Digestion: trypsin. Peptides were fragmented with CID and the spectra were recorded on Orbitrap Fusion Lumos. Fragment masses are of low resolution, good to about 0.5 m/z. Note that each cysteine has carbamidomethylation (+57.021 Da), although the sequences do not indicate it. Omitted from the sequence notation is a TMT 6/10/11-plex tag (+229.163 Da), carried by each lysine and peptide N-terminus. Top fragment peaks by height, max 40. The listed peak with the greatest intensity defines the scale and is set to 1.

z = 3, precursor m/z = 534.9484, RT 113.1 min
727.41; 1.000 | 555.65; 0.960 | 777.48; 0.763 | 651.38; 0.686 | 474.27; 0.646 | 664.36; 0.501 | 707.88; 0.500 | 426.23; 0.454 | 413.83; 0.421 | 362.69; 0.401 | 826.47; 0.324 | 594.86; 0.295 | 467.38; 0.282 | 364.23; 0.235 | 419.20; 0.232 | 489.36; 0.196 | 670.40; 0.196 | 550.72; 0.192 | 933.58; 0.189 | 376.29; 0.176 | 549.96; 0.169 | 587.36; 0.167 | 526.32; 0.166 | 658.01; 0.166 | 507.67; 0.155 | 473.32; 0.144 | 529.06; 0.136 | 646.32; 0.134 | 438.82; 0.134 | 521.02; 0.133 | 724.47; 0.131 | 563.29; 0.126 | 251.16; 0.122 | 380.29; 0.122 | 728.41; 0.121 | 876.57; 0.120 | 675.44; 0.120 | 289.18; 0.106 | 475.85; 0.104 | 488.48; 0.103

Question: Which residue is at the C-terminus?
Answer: Arginine (R)

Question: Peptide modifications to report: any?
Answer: None to report.

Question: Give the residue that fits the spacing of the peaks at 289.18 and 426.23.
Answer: The residue matching the gap of 137.05 is histidine (H), residue mass 137.06.

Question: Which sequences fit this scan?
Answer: SMDTIVGMLHNR
Estimated confidence: confident
Runners-up: none

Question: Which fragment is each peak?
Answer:
289.18 y2
426.23 y3
670.40 y5
727.41 y6
364.23 y6^2
826.47 y7
413.83 y7^2
521.02 y9^2
563.29 b3
664.36 b4
777.48 b5
876.57 b6
438.82 b6^2
933.58 b7
467.38 b7^2
658.01 b10^2
646.32 b4-H2O
529.06 parent-H2O^3
728.41 y6+i

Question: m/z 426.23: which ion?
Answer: The peak at m/z 426.23 is assigned to y3, which represents the last 3 residues (HNR), charge 1+.

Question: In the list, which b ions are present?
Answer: b3, b4, b5, b6, b7 and b10.

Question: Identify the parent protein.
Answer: DNA replication factor Cdt1 (CDT1, Q9H211), residues 199 to 210.